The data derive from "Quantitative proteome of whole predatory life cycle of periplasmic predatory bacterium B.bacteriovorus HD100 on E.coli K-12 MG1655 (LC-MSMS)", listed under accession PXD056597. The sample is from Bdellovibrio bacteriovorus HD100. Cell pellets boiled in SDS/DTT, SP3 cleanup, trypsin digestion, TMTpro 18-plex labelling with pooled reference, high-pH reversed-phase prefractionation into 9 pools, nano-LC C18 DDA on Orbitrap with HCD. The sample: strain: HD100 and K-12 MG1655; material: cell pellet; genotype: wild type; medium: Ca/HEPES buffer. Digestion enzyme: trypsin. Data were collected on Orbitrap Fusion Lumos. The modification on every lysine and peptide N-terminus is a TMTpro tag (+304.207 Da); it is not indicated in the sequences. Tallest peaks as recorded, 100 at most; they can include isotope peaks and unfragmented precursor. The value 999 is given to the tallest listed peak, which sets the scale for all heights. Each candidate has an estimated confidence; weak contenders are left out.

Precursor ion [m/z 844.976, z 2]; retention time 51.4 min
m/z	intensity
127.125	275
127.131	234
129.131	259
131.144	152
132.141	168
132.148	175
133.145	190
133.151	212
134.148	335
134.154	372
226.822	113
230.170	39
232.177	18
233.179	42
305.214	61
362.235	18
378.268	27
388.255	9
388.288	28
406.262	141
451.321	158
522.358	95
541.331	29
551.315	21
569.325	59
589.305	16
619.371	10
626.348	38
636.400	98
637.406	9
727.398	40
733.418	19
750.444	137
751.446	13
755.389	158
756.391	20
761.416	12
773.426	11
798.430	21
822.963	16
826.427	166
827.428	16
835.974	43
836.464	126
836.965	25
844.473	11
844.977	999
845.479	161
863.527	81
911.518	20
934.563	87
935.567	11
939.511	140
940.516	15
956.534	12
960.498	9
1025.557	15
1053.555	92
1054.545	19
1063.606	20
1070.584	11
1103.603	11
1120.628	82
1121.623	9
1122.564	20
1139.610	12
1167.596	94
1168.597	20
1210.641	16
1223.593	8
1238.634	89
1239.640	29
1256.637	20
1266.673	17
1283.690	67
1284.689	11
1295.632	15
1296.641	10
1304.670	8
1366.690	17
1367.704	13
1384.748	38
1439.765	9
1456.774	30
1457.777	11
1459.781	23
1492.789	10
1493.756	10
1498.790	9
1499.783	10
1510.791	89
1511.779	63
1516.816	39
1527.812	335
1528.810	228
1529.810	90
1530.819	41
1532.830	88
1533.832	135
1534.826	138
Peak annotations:
  451.32 y1
  522.36 y2
  636.40 y3
  750.44 y4
  863.53 y5
  934.56 y6
  1063.61 y7
  1120.63 y8
  1283.69 y9
  406.26 b1
  569.33 b2
  626.35 b3
  755.39 b4
  826.43 b5
  939.51 b6
  1053.56 b7
  1167.60 b8
  1238.63 b9
  619.37 y3-NH3
  733.42 y4-NH3
  1103.60 y8-NH3
  1266.67 y9-NH3
  551.32 b2-H2O
  378.27 a1
  541.33 a2
  727.40 a4
  798.43 a5
  911.52 a6
  1025.56 a7
  1139.61 a8
  1210.64 a9
  835.97 p-H2O^2
  836.46 p-NH3^2
  844.98 p^2
  305.21 whole tag
  127.13 reporter
  127.13 reporter
  129.13 reporter
  131.14 reporter
  132.14 reporter
  132.15 reporter
  133.15 reporter
  133.15 reporter
  134.15 reporter
  134.15 reporter
  637.41 y3+i
  751.45 y4+i
  756.39 b4+i
  827.43 b5+i
  836.97 p-NH3^2+i
  845.48 p^2+i
  935.57 y6+i
  940.52 b6+i
  1121.62 y8+i
  1168.60 b8+i
  1239.64 b9+i
  1284.69 y9+i
Candidates: {"TYGEALNNAK": "high"}
Elemental formula: C62[13C]14H123N15[15N]4O23 | Matched intensity: 76% | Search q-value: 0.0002 | Protein match: Putative inactivated Zn-dependent peptidase, PMBA ortholog (pmbA, Q6MPA0) | Position in protein: 78-87 | Measured neutral mass: 1687.937 Da | Residues whose order the peaks leave open: none